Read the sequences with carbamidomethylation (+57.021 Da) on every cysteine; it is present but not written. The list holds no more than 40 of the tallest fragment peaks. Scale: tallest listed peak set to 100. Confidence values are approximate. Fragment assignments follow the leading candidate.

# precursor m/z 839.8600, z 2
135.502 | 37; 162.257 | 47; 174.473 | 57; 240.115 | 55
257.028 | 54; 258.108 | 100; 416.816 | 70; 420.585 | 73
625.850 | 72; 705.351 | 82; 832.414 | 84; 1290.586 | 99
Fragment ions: b3 at 258.108, y7 at 832.414, y11 at 1290.586
Possible identities:
1. DAAMEEAEAEEKAER [possible]
Neutral mass: 1677.705 Da

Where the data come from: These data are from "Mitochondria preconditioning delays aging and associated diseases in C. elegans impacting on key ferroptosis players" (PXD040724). The sample originates from Caenorhabditis elegans. Sample details: material: whole worms; extract: tryptic digest of worm lysate. Proteolysis: trypsin. These spectra were measured on Q Exactive.